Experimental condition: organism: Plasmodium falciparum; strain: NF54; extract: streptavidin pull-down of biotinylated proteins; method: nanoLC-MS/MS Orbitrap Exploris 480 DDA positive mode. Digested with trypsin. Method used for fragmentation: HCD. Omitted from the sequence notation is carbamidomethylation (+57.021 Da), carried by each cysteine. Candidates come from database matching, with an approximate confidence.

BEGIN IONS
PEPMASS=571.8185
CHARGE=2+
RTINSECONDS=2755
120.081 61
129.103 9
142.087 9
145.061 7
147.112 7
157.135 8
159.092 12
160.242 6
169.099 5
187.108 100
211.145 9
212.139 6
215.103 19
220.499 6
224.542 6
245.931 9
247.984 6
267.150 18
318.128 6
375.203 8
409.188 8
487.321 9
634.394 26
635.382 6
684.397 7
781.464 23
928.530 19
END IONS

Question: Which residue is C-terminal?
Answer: It is lysine (K).

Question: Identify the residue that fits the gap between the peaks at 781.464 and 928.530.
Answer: Spacing 147.066 -> phenylalanine (F), residue mass 147.068.

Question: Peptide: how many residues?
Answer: 9 residues.

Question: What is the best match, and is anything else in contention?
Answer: DVFFFNLLK (firm)

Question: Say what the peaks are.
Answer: 147.11 is y1 +K, 487.32 is y4 +NLL, 634.39 is y5 +F, 781.46 is y6 +F, 928.53 is y7 +F, 215.10 is b2 +DV, 129.10 is y1-H2O, 187.11 is a2, 375.20 is internal FNL, 409.19 is internal FFN, 120.08 is imm F

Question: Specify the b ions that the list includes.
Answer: b2.